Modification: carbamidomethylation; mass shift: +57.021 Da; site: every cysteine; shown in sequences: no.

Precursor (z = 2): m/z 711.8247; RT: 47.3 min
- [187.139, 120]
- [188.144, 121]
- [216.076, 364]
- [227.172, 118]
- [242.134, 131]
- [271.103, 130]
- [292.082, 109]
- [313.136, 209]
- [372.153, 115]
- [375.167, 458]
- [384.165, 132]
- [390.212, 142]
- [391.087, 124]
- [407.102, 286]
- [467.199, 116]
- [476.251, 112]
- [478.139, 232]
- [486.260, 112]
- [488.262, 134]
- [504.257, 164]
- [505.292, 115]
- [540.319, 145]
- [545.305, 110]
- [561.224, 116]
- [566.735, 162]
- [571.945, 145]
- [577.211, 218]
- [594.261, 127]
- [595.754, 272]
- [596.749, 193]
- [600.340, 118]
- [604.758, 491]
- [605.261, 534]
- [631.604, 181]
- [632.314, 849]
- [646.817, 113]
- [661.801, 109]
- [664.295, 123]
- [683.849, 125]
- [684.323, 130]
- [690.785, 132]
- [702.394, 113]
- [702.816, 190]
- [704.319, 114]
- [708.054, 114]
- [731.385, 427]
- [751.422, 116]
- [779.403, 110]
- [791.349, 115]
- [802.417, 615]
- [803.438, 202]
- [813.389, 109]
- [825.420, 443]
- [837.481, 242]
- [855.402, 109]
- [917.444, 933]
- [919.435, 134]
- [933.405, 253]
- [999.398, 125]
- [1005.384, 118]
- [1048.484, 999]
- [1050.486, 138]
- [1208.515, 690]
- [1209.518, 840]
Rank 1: TICMDAVQNWGK [very high, 99%]
Elemental formula: C60H95N17O19S2 | Intensity explained: 53% | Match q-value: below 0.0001
Labelled peaks:
390.212  y3+
504.257  y4+
632.314  y5+
731.385  y6+
802.417  y7+
917.444  y8+
1048.484  y9+
1208.515  y10+
604.758  y10++
375.167  b3+
595.754  y10-H2O++
702.816  precursor-H2O++
407.102  internal-CMD
478.139  internal-CMDA
605.261  y10++ isotope
1209.518  y10+ isotope

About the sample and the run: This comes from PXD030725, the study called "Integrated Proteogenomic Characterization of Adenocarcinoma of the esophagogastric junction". This one is from Homo sapiens. The sample: material: esophagogastric junction tissue. The digestion used trypsin. Measurements were performed with autoflex as the instrument.